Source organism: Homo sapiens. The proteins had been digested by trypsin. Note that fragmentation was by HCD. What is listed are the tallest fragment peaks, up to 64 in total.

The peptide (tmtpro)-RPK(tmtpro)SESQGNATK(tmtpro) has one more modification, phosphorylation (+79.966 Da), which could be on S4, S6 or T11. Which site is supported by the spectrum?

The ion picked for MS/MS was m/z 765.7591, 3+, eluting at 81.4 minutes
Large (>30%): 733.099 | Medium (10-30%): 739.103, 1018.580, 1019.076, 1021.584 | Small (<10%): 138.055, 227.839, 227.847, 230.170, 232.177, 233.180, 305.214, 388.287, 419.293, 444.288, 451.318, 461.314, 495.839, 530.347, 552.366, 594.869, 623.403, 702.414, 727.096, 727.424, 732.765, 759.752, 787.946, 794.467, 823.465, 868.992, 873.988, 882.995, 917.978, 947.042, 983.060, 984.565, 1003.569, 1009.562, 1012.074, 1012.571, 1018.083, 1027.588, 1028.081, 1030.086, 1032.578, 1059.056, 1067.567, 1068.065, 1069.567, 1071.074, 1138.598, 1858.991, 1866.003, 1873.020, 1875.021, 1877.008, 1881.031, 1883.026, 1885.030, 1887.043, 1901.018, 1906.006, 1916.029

The modification is located at S4, i.e. (tmtpro)-RPK(tmtpro)S(ph)ESQGNATK(tmtpro). y7+ at 1009.562 and y8+ at 1138.598 can be explained by S4 but not by S6. The observation of y2+ at 552.366, y5+ at 794.467 and y7+ at 1009.562 is consistent with S4 and inconsistent with T11.

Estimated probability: 0.99
Assignments:
cleaved tag 305.214
y1+ 451.318
b1+ 461.314
b3++ 495.839
b4-H3PO4++ 530.347
y2+ 552.366
b5-H3PO4++ 594.869
y3+ 623.403
b7-H3PO4++ 702.414
precursor-H3PO4+++ 733.099
precursor-H2O+++ 759.752
b9-H3PO4++ 787.946
y5+ 794.467
b10-H3PO4++ 823.465
y11-H3PO4++ 868.992
b11-H3PO4++ 873.988
y11++ 917.978
y7+ 1009.562
y8+ 1138.598